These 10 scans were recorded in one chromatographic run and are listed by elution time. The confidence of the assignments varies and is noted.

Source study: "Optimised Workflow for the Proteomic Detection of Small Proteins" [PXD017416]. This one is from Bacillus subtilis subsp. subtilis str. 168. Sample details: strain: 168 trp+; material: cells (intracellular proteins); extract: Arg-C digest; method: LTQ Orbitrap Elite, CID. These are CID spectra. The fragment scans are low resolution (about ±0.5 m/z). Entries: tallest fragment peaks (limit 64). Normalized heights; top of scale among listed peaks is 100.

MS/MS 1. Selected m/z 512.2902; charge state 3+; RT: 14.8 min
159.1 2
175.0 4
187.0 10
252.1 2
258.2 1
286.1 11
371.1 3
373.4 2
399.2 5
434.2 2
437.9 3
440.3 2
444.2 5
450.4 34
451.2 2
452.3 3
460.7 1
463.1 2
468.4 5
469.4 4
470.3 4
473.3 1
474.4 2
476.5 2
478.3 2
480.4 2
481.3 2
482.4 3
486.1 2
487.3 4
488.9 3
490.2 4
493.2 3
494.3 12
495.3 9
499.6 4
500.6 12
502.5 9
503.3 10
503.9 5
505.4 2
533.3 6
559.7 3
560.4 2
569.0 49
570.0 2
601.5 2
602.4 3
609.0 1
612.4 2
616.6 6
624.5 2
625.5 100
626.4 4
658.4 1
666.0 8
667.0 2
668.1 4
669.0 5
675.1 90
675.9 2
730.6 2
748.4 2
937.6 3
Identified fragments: 371.1 = y3 | 468.4 = y4 | 937.6 = y9 | 533.3 = y10²⁺ | 569.0 = y11²⁺ | 625.5 = y12²⁺ | 675.1 = y13²⁺ | 450.4 = y13³⁺ | 187.0 = b2 | 286.1 = b3 | 399.2 = b4 | 470.3 = b5
Putative peptide: GQ(deam)VLAKPGTITPHSK
Probability correct: 0.98
Could also be: none close
Chemical formula: C68H115N19O21 | Calculated mass: 1533.8515 Da | Cleavages seen: 7 of 14 | Source protein: Elongation factor Tu (tuf, P33166) | Measured neutral mass: 1533.849 Da

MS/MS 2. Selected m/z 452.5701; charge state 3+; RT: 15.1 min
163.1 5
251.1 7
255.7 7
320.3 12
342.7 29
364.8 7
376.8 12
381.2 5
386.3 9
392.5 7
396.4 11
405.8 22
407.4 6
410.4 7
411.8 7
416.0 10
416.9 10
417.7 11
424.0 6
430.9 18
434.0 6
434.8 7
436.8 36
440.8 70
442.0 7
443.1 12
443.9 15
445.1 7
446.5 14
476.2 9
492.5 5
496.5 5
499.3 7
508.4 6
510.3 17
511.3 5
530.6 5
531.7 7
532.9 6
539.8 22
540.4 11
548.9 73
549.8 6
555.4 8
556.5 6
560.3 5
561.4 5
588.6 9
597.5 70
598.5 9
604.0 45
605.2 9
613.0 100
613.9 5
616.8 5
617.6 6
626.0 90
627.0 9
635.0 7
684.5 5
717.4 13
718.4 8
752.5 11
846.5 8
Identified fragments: 163.1 = y2 | 476.2 = y5 | 717.4 = y7 | 846.5 = y8 | 424.0 = y8²⁺ | 548.9 = y10²⁺ | 613.0 = y11²⁺ | 510.3 = b4 | 320.3 = b5²⁺ | 752.5 = b6 | 376.8 = b6²⁺ | 440.8 = b7²⁺ | 597.5 = b10²⁺ | 626.0 = b11²⁺ | 417.7 = b11³⁺ | 604.0 = y6 or y11-H2O²⁺ | 511.3 = b4 isotope
Putative peptide: MKLHELKPSEGS
Probability correct: 0.99
Could also be: none close
Chemical formula: C58H98N16O19S | Calculated mass: 1354.6915 Da | Cleavages seen: 8 of 11 | Source protein: Large ribosomal subunit protein uL15 (rplO, P19946) | Measured neutral mass: 1354.688 Da

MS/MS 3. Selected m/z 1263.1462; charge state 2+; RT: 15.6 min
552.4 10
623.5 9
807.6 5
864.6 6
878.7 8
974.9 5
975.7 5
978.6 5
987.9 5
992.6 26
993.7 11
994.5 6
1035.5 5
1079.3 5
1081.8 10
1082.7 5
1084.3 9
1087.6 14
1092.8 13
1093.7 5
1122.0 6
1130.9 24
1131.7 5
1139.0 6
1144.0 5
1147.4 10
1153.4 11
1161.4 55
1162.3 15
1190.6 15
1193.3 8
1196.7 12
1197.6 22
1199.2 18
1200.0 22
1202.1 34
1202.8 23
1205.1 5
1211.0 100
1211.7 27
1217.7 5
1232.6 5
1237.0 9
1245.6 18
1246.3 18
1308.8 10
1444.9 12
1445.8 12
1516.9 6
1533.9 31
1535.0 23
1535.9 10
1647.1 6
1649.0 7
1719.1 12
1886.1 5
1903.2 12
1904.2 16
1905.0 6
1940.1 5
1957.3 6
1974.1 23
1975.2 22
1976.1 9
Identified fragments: 552.4 = y5 | 623.5 = y6 | 1081.8 = y10 | 1308.8 = y13 | 1533.9 = y15 | 1719.1 = y17 | 974.9 = y19²⁺ | 1130.9 = y22²⁺ | 1199.2 = y23²⁺ | 807.6 = b7 | 878.7 = b8 | 992.6 = b9 | 1217.7 = b11 | 1444.9 = b14 | 1903.2 = b18 | 1974.1 = b19 | 1092.8 = b21²⁺ | 1161.4 = b22²⁺ | 1211.0 = b23²⁺ | 1516.9 = y15-NH3 | 975.7 = b9-NH3 | 1886.1 = b18-NH3 | 993.7 = b9 isotope | 1082.7 = y10 isotope | 1445.8 = b14 isotope | 1535.0 = y15 isotope | 1904.2 = b18 isotope | 1975.2 = b19 isotope
Putative peptide: KHSKPTQANPQGGISNQEAPIHVS
Probability correct: 0.99
Could also be: none close
Chemical formula: C107H173N35O36 | Calculated mass: 2524.2782 Da | Cleavages seen: 13 of 23 | Source protein: Large ribosomal subunit protein uL24 (rplX, P0CI78) | Measured neutral mass: 2524.278 Da

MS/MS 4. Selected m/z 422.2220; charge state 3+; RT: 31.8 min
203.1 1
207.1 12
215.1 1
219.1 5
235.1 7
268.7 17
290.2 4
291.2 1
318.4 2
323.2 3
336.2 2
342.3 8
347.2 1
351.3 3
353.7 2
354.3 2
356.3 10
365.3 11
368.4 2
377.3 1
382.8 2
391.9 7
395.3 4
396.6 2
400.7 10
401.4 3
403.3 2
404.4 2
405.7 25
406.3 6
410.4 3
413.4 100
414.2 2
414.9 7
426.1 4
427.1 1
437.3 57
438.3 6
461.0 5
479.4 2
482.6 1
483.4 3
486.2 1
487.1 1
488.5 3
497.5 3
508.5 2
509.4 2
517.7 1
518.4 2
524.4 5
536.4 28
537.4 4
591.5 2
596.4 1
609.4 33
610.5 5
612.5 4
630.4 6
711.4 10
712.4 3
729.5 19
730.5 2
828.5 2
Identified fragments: 290.2 = y2 | 437.3 = y3 | 219.1 = y3²⁺ | 536.4 = y4 | 268.7 = y4²⁺ | 318.4 = y5²⁺ | 630.4 = b6 | 729.5 = b7 | 365.3 = b7²⁺ | 828.5 = b8 | 414.9 = b8²⁺ | 488.5 = b9²⁺ | 518.4 = y4-H2O | 711.4 = b7-H2O | 356.3 = b7-H2O²⁺ | 405.7 = b8-H2O²⁺ | 438.3 = y3 isotope | 537.4 = y4 isotope | 730.5 = b7 isotope
Putative peptide: EKGISDVVFDR
Probability correct: 0.70
Could also be: none close
Measured neutral mass: 1263.644 Da

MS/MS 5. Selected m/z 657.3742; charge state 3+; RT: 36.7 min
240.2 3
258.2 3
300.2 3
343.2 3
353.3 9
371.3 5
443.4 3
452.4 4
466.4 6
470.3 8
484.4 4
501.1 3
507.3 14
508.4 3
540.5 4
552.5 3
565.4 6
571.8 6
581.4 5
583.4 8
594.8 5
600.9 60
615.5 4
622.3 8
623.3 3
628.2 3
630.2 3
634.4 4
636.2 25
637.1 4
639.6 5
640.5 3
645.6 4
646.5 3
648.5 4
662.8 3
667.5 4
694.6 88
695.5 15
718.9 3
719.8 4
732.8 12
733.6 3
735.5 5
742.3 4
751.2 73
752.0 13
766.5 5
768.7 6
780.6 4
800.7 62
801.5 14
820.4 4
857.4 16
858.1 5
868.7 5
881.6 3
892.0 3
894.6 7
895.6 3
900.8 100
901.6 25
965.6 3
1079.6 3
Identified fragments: 507.3 = y5 | 622.3 = y6 | 735.5 = y7 | 581.4 = y11²⁺ | 694.6 = y13²⁺ | 751.2 = y14²⁺ | 800.7 = y15²⁺ | 857.4 = y16²⁺ | 900.8 = y17²⁺ | 600.9 = y17³⁺ | 258.2 = b3 | 371.3 = b4 | 470.3 = b5 | 583.4 = b6 | 732.8 = b14²⁺ | 240.2 = b3-H2O | 353.3 = b4-H2O | 565.4 = b6-H2O | 508.4 = y5 isotope | 623.3 = y6 isotope
Putative peptide: AVSLVLPELKGKLN(deam)GGAM(ox)R
Probability correct: 0.98
Could also be: none close
Chemical formula: C86H152N24O26S | Calculated mass: 1969.1030 Da | Cleavages seen: 9 of 18 | Source protein: Glyceraldehyde-3-phosphate dehydrogenase 1 (gapA, P09124) | Measured neutral mass: 1969.101 Da

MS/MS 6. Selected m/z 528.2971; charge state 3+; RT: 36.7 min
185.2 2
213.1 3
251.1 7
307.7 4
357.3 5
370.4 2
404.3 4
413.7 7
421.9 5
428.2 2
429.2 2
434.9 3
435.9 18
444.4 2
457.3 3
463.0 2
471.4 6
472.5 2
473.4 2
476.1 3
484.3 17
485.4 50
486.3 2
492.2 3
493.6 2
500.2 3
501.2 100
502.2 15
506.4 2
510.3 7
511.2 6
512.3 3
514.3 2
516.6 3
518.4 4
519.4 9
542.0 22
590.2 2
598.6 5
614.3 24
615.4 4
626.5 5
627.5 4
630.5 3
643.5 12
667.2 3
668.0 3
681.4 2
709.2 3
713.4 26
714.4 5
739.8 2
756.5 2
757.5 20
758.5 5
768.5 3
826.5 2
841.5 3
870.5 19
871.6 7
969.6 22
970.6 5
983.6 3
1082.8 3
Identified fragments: 404.3 = y3 | 501.2 = y4 | 251.1 = y4²⁺ | 614.3 = y5 | 307.7 = y5²⁺ | 713.4 = y6 | 826.5 = y7 | 428.2 = b4 | 757.5 = b7 | 870.5 = b8 | 435.9 = b8²⁺ | 969.6 = b9 | 485.4 = b9²⁺ | 1082.8 = b10 | 542.0 = b10²⁺ | 502.2 = y4 isotope | 615.4 = y5 isotope | 714.4 = y6 isotope | 758.5 = b7 isotope | 871.6 = b8 isotope | 970.6 = b9 isotope
Putative peptide: KEAVDTLIVIPNDR
Probability correct: 0.99
Could also be: none close
Chemical formula: C69H119N19O23 | Calculated mass: 1581.8726 Da | Cleavages seen: 6 of 13 | Source protein: Cell division protein FtsZ (ftsZ, P17865) | Measured neutral mass: 1581.869 Da

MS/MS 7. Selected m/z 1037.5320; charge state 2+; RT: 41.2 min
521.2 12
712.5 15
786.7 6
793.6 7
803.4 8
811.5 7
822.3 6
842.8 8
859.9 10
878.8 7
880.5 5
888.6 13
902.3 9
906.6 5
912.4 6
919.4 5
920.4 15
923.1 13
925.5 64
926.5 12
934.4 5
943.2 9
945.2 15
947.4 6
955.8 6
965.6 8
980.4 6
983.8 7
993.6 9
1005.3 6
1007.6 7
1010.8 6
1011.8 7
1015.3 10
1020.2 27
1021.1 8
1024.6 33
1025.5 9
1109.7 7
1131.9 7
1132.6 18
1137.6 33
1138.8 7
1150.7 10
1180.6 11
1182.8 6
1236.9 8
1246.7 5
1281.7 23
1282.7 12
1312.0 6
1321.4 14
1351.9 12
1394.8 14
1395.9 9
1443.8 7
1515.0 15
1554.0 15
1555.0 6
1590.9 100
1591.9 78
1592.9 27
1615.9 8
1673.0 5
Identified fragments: 521.2 = y4 | 880.5 = y7 | 1109.7 = y9 | 1180.6 = y10 | 1281.7 = y11 | 1394.8 = y12 | 1590.9 = y14 | 859.9 = y15²⁺ | 888.6 = y16²⁺ | 945.2 = y17²⁺ | 793.6 = b8 | 965.6 = b10 | 1554.0 = b15 | 1282.7 = y11 isotope | 1395.9 = y12 isotope | 1555.0 = b15 isotope | 1591.9 = y14 isotope
Putative peptide: NALGKPVITATQMLDSMQR
Probability correct: 0.99
Could also be: none close
Chemical formula: C87H152N26O28S2 | Calculated mass: 2073.0711 Da | Cleavages seen: 10 of 18 | Source protein: Pyruvate kinase (pyk, P80885) | Measured neutral mass: 2073.049 Da

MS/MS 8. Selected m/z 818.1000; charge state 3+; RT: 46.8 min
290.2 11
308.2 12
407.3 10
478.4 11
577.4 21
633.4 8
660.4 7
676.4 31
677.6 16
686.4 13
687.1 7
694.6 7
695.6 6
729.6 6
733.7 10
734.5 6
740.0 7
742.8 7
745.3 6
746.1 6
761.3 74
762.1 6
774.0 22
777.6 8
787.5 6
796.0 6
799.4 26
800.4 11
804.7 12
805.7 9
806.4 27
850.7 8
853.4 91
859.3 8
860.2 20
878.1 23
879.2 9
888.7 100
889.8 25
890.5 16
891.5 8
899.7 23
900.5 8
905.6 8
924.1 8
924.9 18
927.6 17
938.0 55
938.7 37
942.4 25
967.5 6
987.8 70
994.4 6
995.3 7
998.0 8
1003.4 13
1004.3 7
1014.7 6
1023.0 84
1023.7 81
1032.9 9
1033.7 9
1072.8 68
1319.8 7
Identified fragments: 290.2 = y2 | 633.4 = y5 | 761.3 = y6 | 1319.8 = y11 | 745.3 = y13²⁺ | 774.0 = y14²⁺ | 860.2 = y16²⁺ | 888.7 = y17²⁺ | 938.0 = y18²⁺ | 987.8 = y19²⁺ | 1023.0 = y20²⁺ | 1072.8 = y21²⁺ | 308.2 = b3 | 407.3 = b4 | 478.4 = b5 | 577.4 = b6 | 676.4 = b7 | 804.7 = b9 | 905.6 = b10 | 1033.7 = b12 | 677.6 = b7 isotope | 762.1 = y6 isotope
Putative peptide: GLHVAVVGATGAVGQ(deam)QMLKTLEDR with an M+1 precursor
Probability correct: 0.45
Could also be: GLHVAVVGATGAVGQQ(deam)MLKTLEDR with an M+1 precursor - 0.45
Source protein: Aspartate-semialdehyde dehydrogenase (asd, Q04797) | Measured neutral mass: 2451.278 Da (M+1 peak)

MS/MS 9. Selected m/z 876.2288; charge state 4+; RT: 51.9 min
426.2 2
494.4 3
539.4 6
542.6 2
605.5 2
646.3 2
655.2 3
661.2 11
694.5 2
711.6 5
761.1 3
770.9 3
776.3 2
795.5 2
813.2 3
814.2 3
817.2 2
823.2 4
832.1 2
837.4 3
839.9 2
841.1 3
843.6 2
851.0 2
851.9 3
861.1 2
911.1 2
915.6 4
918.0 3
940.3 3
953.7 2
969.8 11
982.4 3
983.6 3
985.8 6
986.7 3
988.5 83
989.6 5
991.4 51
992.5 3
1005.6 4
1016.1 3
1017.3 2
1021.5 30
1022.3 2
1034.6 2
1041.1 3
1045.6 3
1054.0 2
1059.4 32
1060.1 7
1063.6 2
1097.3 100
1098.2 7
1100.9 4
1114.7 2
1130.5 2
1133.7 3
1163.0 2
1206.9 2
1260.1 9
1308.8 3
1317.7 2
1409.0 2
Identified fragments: 985.8 = y9 | 991.4 = y18²⁺ | 661.2 = y18³⁺ | 1260.1 = y23²⁺ | 988.5 = y27³⁺ | 1021.5 = y28³⁺ | 1059.4 = y29³⁺ | 539.4 = b5 | 983.6 = b9 | 1097.3 = y20²⁺ or y30³⁺ | 986.7 = y9 isotope
Putative peptide: LVLNVGYSHPVEIVPEEGIEIEVPSQTKVVVK with an M+1 precursor
Probability correct: 0.50
Could also be: LVLNVGYSHPVEIVPEEGIEIEVPSQ(deam)TKVVVK - 0.25
Deamidation and a 13C precursor both add about 1 Da.
Measured neutral mass: 3500.886 Da (M+1 peak)

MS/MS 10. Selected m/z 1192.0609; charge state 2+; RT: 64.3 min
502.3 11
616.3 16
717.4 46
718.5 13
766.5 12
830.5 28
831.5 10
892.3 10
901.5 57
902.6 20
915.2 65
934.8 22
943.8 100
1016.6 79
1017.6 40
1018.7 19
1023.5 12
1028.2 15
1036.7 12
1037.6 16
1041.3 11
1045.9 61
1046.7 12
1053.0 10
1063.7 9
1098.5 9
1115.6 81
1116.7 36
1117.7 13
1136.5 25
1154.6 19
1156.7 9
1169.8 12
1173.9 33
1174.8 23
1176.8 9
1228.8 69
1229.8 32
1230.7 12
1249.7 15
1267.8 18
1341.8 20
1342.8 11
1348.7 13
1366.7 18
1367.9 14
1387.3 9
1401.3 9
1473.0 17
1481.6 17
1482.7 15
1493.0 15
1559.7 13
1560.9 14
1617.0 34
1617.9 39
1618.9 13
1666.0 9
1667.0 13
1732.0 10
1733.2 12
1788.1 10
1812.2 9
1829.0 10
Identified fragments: 502.3 = y4 | 616.3 = y5 | 717.4 = y6 | 830.5 = y7 | 901.5 = y8 | 1016.6 = y9 | 1115.6 = y10 | 1228.8 = y11 | 1341.8 = y12 | 1473.0 = y13 | 1617.0 = y15 | 1732.0 = y16 | 1829.0 = y17 | 915.2 = y17²⁺ | 943.8 = y18²⁺ | 1045.9 = y20²⁺ | 766.5 = b7 | 1154.6 = b11 | 1366.7 = b13 | 1481.6 = b14 | 1666.0 = b16 | 1036.7 = y20-H2O²⁺ | 892.3 = b9-H2O | 1023.5 = b10-H2O | 1136.5 = b11-H2O | 1249.7 = b12-H2O | 1348.7 = b13-H2O | 718.5 = y6 isotope | 831.5 = y7 isotope | 902.6 = y8 isotope | 1017.6 = y9 isotope | 1116.7 = y10 isotope | 1229.8 = y11 isotope | 1342.8 = y12 isotope | 1367.9 = b13 isotope | 1482.7 = b14 isotope | 1617.9 = y15 isotope | 1733.2 = y16 isotope
Putative peptide: YEGFGPN(deam)GSMIIVDALTNNVNR with an M+1 precursor
Probability correct: 0.90
Could also be: none close
Chemical formula: C103H160N28O35S | Calculated mass: 2381.1322 Da | Cleavages seen: 15 of 21 | Source protein: Probable transcriptional regulatory protein YeeI (yeeI, O31509) | Measured neutral mass: 2382.107 Da (M+1 peak)